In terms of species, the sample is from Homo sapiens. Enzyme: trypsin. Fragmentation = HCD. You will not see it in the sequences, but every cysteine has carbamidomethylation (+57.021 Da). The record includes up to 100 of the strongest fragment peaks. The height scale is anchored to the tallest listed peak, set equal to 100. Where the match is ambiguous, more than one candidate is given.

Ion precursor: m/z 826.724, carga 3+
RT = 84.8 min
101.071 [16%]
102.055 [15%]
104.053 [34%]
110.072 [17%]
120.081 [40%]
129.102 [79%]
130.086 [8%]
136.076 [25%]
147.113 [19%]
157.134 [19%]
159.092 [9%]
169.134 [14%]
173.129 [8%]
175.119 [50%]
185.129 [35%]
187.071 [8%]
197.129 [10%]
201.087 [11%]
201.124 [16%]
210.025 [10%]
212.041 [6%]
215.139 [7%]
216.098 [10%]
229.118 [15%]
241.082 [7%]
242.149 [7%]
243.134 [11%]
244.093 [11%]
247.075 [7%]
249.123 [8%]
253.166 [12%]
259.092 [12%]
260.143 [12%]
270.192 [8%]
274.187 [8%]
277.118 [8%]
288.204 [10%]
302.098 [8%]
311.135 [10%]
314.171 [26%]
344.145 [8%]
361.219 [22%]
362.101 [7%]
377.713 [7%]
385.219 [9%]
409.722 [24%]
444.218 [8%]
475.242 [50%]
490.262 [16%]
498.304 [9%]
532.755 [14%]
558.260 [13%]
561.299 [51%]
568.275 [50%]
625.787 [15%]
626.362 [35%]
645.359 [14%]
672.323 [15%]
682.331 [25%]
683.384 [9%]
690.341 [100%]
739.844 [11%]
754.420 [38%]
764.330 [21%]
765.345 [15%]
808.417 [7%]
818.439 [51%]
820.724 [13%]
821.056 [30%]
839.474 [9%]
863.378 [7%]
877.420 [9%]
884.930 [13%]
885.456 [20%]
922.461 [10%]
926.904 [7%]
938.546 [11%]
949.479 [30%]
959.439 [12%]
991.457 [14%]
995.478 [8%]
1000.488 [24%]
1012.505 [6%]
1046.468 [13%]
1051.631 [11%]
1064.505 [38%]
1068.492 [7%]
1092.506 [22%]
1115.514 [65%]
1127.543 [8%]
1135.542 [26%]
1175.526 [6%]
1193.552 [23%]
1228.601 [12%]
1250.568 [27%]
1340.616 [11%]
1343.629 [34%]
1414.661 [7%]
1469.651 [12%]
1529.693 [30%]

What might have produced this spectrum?
LRDLQGAMDDLDADMKEAESVR - high

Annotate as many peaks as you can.
175.119 -> y1 +R; 274.187 -> y2 +V; 361.219 -> y3 +S; 490.262 -> y4 +E; 561.299 -> y5 +A; 690.341 -> y6 +E; 818.439 -> y7 +K; 409.722 -> y7^2; 949.479 -> y8 +M; 475.242 -> y8^2; 1064.505 -> y9 +D; 532.755 -> y9^2; 1135.542 -> y10 +A; 568.275 -> y10^2; 1250.568 -> y11 +D; 625.787 -> y11^2; 682.331 -> y12^2 +L; 739.844 -> y13^2 +D; 926.904 -> y17^2; 270.192 -> b2 +LR; 385.219 -> b3 +D; 498.304 -> b4 +L; 626.362 -> b5 +Q; 683.384 -> b6 +G; 754.420 -> b7 +A; 377.713 -> b7^2; 885.456 -> b8 +M; 1000.488 -> b9 +D; 1115.514 -> b10 +D; 558.260 -> b10^2; 1228.601 -> b11 +L; 1343.629 -> b12 +D; 672.323 -> b12^2; 1414.661 -> b13 +A; 1529.693 -> b14 +D; 765.345 -> b14^2; 959.439 -> b17^2 +MKE; 253.166 -> b2-NH3; 820.724 -> precursor-H2O^3; 821.056 -> precursor-NH3^3; 187.071 -> DA internal; 201.087 -> EA internal; 201.124 -> DL-CO internal; 229.118 -> DL internal; 242.149 -> LQ internal; 247.075 -> MD internal; 260.143 -> MK internal; 302.098 -> DAD internal; 344.145 -> DDL internal; 362.101 -> MDD internal; 101.071 -> immonium Q; 102.055 -> immonium E; 104.053 -> immonium M

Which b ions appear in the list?
b2, b3, b4, b5, b6, b7, b8, b9, b10, b11, b12, b13, b14 and b17.

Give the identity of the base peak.
The signal at m/z 690.341 is annotated y6: the last 6 residues (EAESVR), charge 1+.